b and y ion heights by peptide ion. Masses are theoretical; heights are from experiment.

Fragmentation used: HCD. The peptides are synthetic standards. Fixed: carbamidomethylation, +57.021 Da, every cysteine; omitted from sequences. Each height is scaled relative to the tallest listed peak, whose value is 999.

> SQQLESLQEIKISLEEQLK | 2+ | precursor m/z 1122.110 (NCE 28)
(846.457 999) [y7]
(1087.636 801) [y9]
(959.541 549) [y8]
(344.156 505) [b3]
(1014.565 505) [y17^2]
(1200.720 450) [y10]
(1397.763 439) [b12]
(1457.821 406) [y12]
(1043.500 395) [b9]
(1156.584 373) [b10]
(457.241 362) [b4]
(517.298 351) [y4]
(950.536 351) [y16^2]
(586.283 340) [b5]
(1329.762 340) [y11]
(646.341 263) [y5]
(829.472 252) [y14^2]
(216.098 241) [b2]
(1049.057 241) [b18^2]
(673.315 230) [b6]
(893.993 209) [y15^2]
(914.458 209) [b8]
(786.399 198) [b7]
(1657.937 198) [y14]
(260.197 187) [y2]
(388.255 176) [y3]
(759.425 176) [y6]
(992.515 176) [b17^2]
(1570.905 176) [y13]
(928.486 110) [b16^2]
(863.965 88) [b15^2]
(1786.980 88) [y15]
(147.113 77) [y1]
(1284.679 44) [b11]
(1484.796 33) [b13]
(1726.922 33) [b15]

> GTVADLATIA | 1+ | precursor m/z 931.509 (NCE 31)
(557.293 999) [b6]
(444.209 906) [b5]
(628.330 666) [b7]
(329.182 546) [b4]
(729.378 413) [b8]
(258.145 333) [b3]

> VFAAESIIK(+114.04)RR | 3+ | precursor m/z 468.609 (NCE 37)
(579.341 999) [y9^2]
(652.875 430) [y10^2]
(543.823 270) [y8^2]
(443.783 240) [y6^2]
(175.119 150) [y1]
(247.144 120) [b2]
(508.304 80) [y7^2]
(318.181 20) [b3]
(343.725 20) [y4^2]
(400.267 20) [y5^2]
(573.358 10) [y3]
(686.442 10) [y4]
(886.558 10) [y6]

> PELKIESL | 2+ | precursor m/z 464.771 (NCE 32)
(132.102 999) [y1]
(219.134 670) [y2]
(227.103 560) [b2]
(702.440 366) [y6]
(831.482 305) [y7]
(340.187 280) [b3]
(589.356 244) [y5]
(399.224 171) [b7^2]
(468.282 158) [b4]
(710.408 146) [b6]
(581.366 134) [b5]
(797.440 85) [b7]
(355.708 49) [b6^2]
(461.261 49) [y4]
(348.177 37) [y3]

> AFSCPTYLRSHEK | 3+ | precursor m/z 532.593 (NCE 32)
(565.801 999) [y9^2]
(689.333 709) [y11^2]
(1130.595 370) [y9]
(645.817 250) [y10^2]
(219.113 230) [b2]
(147.113 160) [y1]
(932.495 80) [y7]
(207.111 70) [y3^2]
(769.432 70) [y6]
(276.155 60) [y2]
(1033.542 60) [y8]
(656.347 50) [y5]
(762.867 50) [y12^2]
(306.145 40) [b3]
(517.275 40) [y8^2]
(413.214 20) [y3]
(466.175 20) [b4]
(466.751 20) [y7^2]
(500.246 20) [y4]

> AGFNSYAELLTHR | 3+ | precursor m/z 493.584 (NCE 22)
(602.309 999) [y10^2]
(704.354 879) [y12^2]
(675.844 719) [y11^2]
(545.288 480) [y9^2]
(501.772 240) [y8^2]
(129.066 230) [b2]
(413.226 180) [y3]
(526.310 130) [y4]
(276.134 100) [b3]
(420.240 90) [y7^2]
(320.200 50) [y5^2]
(639.394 50) [y5]
(312.178 40) [y2]
(390.177 40) [b4]
(839.473 40) [y7]
(175.119 30) [y1]
(263.658 30) [y4^2]
(384.722 30) [y6^2]
(768.436 30) [y6]
(477.209 20) [b5]
(953.436 20) [b9]
(207.116 10) [y3^2]
(640.273 10) [b6]
(1002.537 10) [y8]

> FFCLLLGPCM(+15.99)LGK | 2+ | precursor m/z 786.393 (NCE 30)
(778.359 999) [y7]
(455.175 569) [b3]
(891.443 519) [y8]
(721.337 330) [y6]
(1004.527 280) [y9]
(295.144 220) [b2]
(568.259 200) [b4]
(681.343 110) [b5]
(1117.611 110) [y10]
(204.134 100) [y2]
(1277.641 80) [y11]
(464.254 70) [y4]
(317.218 60) [y3]
(147.113 50) [y1]
(794.427 20) [b6]

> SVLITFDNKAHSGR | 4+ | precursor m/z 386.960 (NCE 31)
(566.778 999) [y10^2]
(527.268 549) [y5]
(516.255 450) [y9^2]
(442.720 380) [y8^2]
(456.231 370) [y4]
(385.207 300) [y7^2]
(187.108 250) [b2]
(175.119 210) [y1]
(319.172 210) [y3]
(884.433 210) [y8]
(623.320 130) [y11^2]
(769.406 130) [y7]
(655.363 110) [y6]
(328.185 70) [y6^2]
(300.192 60) [b3]
(232.140 50) [y2]
(378.188 40) [y10^3]
(228.619 30) [y4^2]
(1031.502 30) [y9]
(264.138 10) [y5^2]

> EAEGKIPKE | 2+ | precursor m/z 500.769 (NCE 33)
(373.208 999) [y3]
(800.451 300) [y7]
(671.409 250) [y6]
(148.060 220) [y1]
(201.087 220) [b2]
(276.155 190) [y2]
(486.292 150) [y4]
(628.330 110) [b6]
(436.248 100) [y8^2]
(427.243 90) [b8^2]
(336.208 80) [y6^2]
(400.729 80) [y7^2]
(871.488 60) [y8]
(330.130 50) [b3]

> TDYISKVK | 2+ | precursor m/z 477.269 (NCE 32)
(737.456 999) [y6]
(461.308 919) [y4]
(574.392 709) [y5]
(217.082 699) [b2]
(852.483 350) [y7]
(380.145 270) [b3]
(147.113 160) [y1]
(246.181 160) [y2]
(369.231 130) [y6^2]
(426.745 120) [y7^2]
(374.276 110) [y3]
(807.425 50) [b7]
(287.700 20) [y5^2]
(493.229 20) [b4]
(708.356 20) [b6]

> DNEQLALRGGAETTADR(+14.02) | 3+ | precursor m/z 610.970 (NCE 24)
(616.323 999) [y12^2]
(672.865 869) [y13^2]
(736.894 649) [y14^2]
(801.416 480) [y15^2]
(580.805 380) [y11^2]
(524.263 240) [y10^2]
(230.077 210) [b2]
(359.120 170) [b3]
(577.294 150) [y5]
(487.178 110) [b4]
(476.246 90) [y4]
(600.262 90) [b5]
(706.337 80) [y6]
(891.417 80) [y9]
(375.199 50) [y3]
(671.299 40) [b6]
(189.135 30) [y1]
(470.746 30) [b8^2]
(563.286 30) [b11^2]
(627.807 30) [b12^2]
(777.374 30) [y7]
(784.384 30) [b7]
(304.162 20) [y2]
(446.212 20) [y9^2]
(527.767 20) [b10^2]
(678.331 20) [b13^2]
(834.395 20) [y8]
(1125.565 20) [b11]
(289.151 10) [y5^2]
(353.672 10) [y6^2]
(940.485 10) [b8]
(1054.528 10) [b10]

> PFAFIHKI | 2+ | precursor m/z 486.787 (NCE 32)
(728.445 999) [y6]
(245.128 949) [b2]
(875.514 859) [y7]
(397.256 849) [y3]
(260.197 709) [y2]
(132.102 549) [y1]
(316.166 500) [b3]
(463.234 300) [b4]
(657.408 260) [y5]
(510.340 170) [y4]
(421.240 160) [b7^2]
(576.318 120) [b5]
(438.261 90) [y7^2]
(713.377 80) [b6]